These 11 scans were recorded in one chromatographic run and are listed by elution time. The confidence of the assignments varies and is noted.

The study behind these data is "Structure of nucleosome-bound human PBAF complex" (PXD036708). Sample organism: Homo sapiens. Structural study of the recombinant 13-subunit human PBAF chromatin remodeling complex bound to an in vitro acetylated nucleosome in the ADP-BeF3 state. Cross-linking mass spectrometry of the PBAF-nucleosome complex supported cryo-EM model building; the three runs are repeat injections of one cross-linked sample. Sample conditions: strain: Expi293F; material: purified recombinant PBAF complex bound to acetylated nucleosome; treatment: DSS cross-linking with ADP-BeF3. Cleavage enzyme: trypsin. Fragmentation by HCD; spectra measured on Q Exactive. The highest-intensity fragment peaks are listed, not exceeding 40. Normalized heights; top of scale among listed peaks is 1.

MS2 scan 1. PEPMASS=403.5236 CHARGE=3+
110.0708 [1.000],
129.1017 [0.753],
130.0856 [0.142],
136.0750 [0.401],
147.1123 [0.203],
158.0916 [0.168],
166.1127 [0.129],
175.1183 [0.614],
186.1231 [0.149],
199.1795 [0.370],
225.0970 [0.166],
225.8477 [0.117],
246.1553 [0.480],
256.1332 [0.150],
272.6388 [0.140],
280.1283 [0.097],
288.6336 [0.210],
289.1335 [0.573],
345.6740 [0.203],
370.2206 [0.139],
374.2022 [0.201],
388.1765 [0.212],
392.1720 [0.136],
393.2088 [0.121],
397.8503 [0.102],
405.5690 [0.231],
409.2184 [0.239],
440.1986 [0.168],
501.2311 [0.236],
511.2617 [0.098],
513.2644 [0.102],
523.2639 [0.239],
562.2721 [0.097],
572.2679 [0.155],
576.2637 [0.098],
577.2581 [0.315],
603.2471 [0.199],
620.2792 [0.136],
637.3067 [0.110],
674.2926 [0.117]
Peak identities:
- 175.12: y1 +R
- 246.16: y2 +A
- 409.22: y3 +Y
- 523.26: y4 +N
- 637.31: y5 +N
- 186.12: b2 +GK
- 501.23: b5 +EDA
- 572.27: b6 +A
- 158.09: y1-NH3
- 620.28: y5-NH3
- 392.17: b8-NH3++
- 397.85: precursor-NH3+++
- 136.08: imm Y
Possible identities:
1. GKEDAANNYAR [almost certain, 99%]

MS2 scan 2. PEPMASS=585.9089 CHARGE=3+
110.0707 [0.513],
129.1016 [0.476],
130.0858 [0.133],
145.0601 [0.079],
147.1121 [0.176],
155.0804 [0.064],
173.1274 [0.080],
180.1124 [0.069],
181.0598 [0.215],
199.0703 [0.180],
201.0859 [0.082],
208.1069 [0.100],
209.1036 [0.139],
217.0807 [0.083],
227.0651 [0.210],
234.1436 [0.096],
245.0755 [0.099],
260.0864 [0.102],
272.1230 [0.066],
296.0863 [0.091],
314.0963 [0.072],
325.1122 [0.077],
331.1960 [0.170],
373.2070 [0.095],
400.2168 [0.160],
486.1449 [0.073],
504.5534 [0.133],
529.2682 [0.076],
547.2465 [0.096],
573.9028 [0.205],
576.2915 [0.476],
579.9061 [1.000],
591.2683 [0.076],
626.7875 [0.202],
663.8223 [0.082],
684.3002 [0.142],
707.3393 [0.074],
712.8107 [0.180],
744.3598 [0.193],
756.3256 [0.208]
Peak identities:
- 147.11: y1 +K
- 234.14: y2 +S
- 331.20: y3 +P
- 591.27: y10++
- 626.79: y11++ +A
- 684.30: y12++ +D
- 712.81: y13++ +G
- 756.33: y14++ +S
- 504.55: y14+++
- 245.08: b2 +ED
- 129.10: y1-H2O
- 130.09: y1-NH3
- 400.22: y4-H3PO4
- 663.82: y13-H3PO4++
- 707.34: y14-H3PO4++
- 227.07: b2-H2O
- 314.10: b3-H2O
- 486.14: b5-H2O
- 217.08: a2
- 579.91: precursor-H2O+++
- 145.06: SG internal
- 201.09: AE internal
- 209.10: AH internal
- 260.09: DSG internal
- 272.12: AEA internal
- 110.07: imm H
Possible identities:
1. EDSGDAEAHAFKS(ph)PSK [highly likely, 95%]

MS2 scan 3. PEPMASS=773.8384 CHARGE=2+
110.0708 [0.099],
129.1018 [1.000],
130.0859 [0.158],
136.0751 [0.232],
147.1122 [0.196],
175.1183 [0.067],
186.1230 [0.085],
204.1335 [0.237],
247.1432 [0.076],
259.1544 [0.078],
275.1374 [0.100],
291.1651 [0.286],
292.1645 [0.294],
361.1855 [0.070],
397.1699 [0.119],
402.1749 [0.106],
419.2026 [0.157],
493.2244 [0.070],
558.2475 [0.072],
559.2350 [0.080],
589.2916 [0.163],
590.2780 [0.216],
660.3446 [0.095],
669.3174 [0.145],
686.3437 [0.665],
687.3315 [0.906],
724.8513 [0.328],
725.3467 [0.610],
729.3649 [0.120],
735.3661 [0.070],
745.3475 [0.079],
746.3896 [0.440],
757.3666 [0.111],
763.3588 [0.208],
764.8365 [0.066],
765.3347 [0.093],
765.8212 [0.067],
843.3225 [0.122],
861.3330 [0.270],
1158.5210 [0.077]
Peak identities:
- 147.11: y1 +K
- 204.13: y2 +G
- 291.17: y3 +S
- 589.29: y6 +PSN
- 686.34: y7 +P
- 292.16: b2 +KY
- 861.33: b7
- 129.10: y1-H2O
- 130.09: y1-NH3
- 186.12: y2-H2O
- 669.32: y7-NH3
- 275.14: b2-NH3
- 361.19: b3-H3PO4
- 763.36: b7-H3PO4
- 843.32: b7-H2O
- 724.85: precursor-H3PO4++
- 764.84: precursor-H2O++
- 136.08: imm Y
- 765.33: precursor-H2O++ isotope
Possible identities:
1. KYS(ph)DSSLPPSNSGK [more likely than not, 65%]
2. KYSDS(ph)SLPPSNSGK [less likely, 30%]
Positional isomers that this scan does not fully resolve.

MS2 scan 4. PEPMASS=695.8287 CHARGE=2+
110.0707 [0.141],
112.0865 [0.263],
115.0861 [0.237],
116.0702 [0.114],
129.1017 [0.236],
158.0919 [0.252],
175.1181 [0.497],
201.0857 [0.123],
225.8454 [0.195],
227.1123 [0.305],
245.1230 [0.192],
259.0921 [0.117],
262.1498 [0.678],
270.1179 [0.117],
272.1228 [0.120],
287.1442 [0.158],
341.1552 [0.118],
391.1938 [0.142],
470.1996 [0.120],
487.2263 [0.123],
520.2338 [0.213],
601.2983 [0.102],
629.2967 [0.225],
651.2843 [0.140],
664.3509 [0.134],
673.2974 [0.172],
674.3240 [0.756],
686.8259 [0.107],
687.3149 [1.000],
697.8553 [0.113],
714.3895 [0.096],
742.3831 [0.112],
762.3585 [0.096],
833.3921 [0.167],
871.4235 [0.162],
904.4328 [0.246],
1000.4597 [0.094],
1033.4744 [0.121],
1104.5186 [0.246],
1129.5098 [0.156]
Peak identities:
- 175.12: y1 +R
- 262.15: y2 +S
- 391.19: y3 +E
- 520.23: y4 +E
- 762.36: y6 +LE
- 833.39: y7 +A
- 904.43: y8 +A
- 1033.47: y9 +E
- 1104.52: y10 +A
- 287.14: b2 +(carb)-SR
- 487.23: b4 +AE
- 629.30: b6 +AA
- 742.38: b7 +L
- 871.42: b8 +E
- 1000.46: b9 +E
- 1129.51: b10 +E
- 158.09: y1-NH3
- 245.12: y2-NH3
- 270.12: b2-NH3
- 341.16: b3-NH3
- 470.20: b4-NH3
- 601.30: a6
- 714.39: a7
- 686.83: precursor-H2O++
- 687.31: precursor-NH3++
- 201.09: AE internal
- 259.09: EE internal
- 272.12: AEA internal
- 112.09: imm R-NH3
Possible identities:
1. (carb)-SRAEAALEEESR [highly likely, 90%]

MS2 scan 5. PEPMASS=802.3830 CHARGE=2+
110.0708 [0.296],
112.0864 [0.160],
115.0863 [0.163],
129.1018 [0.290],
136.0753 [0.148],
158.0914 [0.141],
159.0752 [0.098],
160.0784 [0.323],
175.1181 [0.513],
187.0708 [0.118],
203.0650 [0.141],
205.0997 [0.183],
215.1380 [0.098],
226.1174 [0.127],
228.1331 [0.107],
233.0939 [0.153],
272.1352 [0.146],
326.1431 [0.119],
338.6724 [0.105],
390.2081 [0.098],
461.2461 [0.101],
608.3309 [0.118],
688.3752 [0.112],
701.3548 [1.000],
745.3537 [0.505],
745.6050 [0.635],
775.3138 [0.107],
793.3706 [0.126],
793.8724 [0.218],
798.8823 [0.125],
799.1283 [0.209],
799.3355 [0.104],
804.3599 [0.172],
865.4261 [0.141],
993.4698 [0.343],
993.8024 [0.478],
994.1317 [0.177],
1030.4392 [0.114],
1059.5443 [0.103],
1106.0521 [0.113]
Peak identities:
- 175.12: y1 +R
- 461.25: y4 +TAN
- 688.38: y6 +NL
- 1059.54: y9 +EEL
- 608.33: y10++ +R
- 701.35: y12++ +GE
- 203.07: b2 +SD
- 1030.44: b9
- 158.09: y1-NH3
- 272.14: y2-NH3
- 793.37: precursor-H2O++
- 793.87: precursor-NH3++
- 112.09: imm R-NH3
Possible identities:
1. SDGEREELNLTANR [almost certain, 99%]

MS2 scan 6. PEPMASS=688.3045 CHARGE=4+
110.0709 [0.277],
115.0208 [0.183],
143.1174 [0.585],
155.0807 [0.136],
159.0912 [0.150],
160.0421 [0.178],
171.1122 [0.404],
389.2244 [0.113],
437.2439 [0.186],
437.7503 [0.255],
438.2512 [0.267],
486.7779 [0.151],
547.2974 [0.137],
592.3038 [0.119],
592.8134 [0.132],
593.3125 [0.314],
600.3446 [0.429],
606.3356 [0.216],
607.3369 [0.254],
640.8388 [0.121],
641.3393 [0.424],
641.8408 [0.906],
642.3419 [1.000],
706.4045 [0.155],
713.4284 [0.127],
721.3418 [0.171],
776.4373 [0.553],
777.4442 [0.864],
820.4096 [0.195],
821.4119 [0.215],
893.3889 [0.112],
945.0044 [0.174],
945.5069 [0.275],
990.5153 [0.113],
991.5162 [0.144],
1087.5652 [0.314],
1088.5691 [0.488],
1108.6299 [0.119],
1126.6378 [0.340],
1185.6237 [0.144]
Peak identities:
- 547.30: y4
- 893.39: y7 +GC(cam)E
- 110.07: imm H
- 159.09: imm W
Possible identities:
1. TEHGGKDVYPGQC(cam)LWEGC(cam)EPFQR [about even, 45%]

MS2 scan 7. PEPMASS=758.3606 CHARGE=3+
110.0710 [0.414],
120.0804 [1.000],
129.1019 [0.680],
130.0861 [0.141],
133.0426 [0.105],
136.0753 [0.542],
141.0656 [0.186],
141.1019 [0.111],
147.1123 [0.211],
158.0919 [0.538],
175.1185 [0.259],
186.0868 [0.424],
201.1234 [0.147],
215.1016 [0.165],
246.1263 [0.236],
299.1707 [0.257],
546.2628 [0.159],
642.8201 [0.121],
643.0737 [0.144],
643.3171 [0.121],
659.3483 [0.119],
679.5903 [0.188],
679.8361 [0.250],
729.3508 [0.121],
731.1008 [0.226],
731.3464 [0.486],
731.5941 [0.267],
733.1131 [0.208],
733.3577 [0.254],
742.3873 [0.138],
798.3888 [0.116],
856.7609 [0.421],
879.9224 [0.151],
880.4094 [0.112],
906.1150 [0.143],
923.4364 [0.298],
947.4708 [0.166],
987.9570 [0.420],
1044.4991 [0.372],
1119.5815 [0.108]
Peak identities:
- 147.11: y1 +K
- 947.47: y9
- 798.39: y14++
- 879.92: y15++ +Y
- 923.44: y16++ +S
- 987.96: y17++ +E
- 1044.50: y18++ +L
- 186.09: b2 +NA
- 299.17: b3 +L
- 129.10: y1-H2O
- 130.09: y1-NH3
- 158.09: a2
- 120.08: imm F
- 136.08: imm Y
Possible identities:
1. NALESYAFNMK(cam)SAVEDEGLK [less likely, 25%]
2. NALESYAFNM(cam)KSAVEDEGLK [less likely, 10%]
Positional isomers that this scan does not fully resolve.

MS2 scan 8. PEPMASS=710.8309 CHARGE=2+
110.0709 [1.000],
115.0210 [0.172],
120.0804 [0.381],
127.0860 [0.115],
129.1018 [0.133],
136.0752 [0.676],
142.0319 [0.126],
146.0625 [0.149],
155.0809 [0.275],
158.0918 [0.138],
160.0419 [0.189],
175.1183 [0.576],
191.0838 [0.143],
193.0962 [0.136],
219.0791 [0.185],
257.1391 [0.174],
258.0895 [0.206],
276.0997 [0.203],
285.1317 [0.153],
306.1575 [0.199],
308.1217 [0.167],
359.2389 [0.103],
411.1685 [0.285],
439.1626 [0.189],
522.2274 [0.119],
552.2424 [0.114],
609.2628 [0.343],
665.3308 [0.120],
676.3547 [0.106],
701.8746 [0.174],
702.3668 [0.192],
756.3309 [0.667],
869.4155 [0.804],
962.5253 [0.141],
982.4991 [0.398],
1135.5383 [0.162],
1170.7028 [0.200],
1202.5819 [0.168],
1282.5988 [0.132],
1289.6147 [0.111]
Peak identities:
- 175.12: y1 +R
- 306.16: y2 +M
- 522.23: y4 +SE
- 609.26: y5 +S
- 756.33: y6 +F
- 869.42: y7 +L
- 982.50: y8 +I
- 1202.58: y10 +GY
- 1289.61: y11 +S
- 219.08: b2 +MS
- 276.10: b3 +G
- 439.16: b4 +Y
- 552.24: b5 +I
- 665.33: b6 +L
- 158.09: y1-NH3
- 258.09: b3-H2O
- 191.08: a2
- 411.17: a4
- 308.12: SGY internal
- 120.08: imm F
- 136.08: imm Y
Possible identities:
1. MSGYILFSSEMR [almost certain, 99%]

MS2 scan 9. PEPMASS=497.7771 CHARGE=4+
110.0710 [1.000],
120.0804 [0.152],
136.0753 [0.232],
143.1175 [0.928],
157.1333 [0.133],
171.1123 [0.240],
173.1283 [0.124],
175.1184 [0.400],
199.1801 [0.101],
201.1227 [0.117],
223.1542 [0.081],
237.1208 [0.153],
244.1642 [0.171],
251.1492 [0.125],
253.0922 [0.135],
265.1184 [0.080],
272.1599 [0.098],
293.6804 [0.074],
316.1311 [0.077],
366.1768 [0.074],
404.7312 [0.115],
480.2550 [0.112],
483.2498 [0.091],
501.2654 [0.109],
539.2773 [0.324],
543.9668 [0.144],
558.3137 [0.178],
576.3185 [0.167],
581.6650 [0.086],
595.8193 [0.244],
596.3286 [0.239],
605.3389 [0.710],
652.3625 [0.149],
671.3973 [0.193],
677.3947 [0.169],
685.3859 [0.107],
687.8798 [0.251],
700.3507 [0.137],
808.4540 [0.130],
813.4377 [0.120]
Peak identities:
- 175.12: y1 +R
- 700.35: y5
- 813.44: y6 +L
- 539.28: y8++ +TY
- 595.82: y9++ +I
- 652.36: y10++ +L
- 687.88: y11++ +A
- 272.16: b2 +(cam)-TI
- 501.27: b4 +QT
- 685.39: b6 +IA
- 483.25: b4-H2O
- 244.16: a2
- 237.12: TY-CO internal
- 265.12: TY internal
- 110.07: imm H
- 136.08: imm Y
Possible identities:
1. (cam)-TIQTIALITYLMEHKR [more likely than not, 65%]

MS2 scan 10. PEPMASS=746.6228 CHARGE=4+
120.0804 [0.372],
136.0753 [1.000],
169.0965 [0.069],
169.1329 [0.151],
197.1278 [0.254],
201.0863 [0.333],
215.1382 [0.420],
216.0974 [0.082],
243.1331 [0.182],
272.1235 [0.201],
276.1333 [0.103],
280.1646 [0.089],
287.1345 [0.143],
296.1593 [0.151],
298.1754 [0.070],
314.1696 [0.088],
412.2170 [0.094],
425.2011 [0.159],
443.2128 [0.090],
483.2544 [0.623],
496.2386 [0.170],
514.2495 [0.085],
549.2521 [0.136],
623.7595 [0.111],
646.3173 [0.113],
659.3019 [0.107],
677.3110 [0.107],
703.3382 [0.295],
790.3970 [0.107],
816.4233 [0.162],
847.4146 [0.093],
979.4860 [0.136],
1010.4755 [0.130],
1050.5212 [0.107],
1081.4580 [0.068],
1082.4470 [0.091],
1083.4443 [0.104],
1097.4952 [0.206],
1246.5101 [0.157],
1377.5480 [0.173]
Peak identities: none
Possible identities: none found

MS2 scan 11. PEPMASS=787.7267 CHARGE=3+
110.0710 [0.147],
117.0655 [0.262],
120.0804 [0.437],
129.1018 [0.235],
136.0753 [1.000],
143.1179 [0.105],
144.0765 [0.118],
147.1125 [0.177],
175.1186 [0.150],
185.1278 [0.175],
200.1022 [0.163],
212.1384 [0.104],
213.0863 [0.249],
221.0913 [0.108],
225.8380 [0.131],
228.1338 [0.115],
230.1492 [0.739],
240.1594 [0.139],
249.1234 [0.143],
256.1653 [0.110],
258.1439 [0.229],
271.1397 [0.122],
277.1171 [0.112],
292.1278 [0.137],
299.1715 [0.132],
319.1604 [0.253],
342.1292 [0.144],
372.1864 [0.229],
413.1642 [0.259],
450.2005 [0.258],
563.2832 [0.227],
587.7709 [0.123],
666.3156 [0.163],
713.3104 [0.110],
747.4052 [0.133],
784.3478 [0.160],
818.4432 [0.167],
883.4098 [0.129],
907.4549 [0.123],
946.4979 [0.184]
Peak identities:
- 147.11: y1 +K
- 319.16: y3 +GD
- 450.20: y4 +M
- 563.28: y5 +L
- 747.41: y7 +AI
- 818.44: y8 +A
- 946.50: y9 +Q
- 258.14: b2 +(cam)-SI
- 372.19: b3 +N
- 713.31: b6 +PDE
- 784.35: b7 +A
- 883.41: b8 +V
- 129.10: y1-H2O
- 117.07: a1
- 230.15: a2
- 185.13: AI internal
- 200.10: QA internal
- 213.09: PD internal
- 221.09: YG internal
- 228.13: IN internal
- 256.17: AAI internal
- 271.14: QAA internal
- 292.13: AYG internal
- 299.17: AVQ internal
- 342.13: PDE internal
- 413.16: PDEA internal
- 136.08: imm Y
Possible identities:
1. (cam)-SINPDEAVAYGAAVQAAILMGDK [more likely than not, 70%]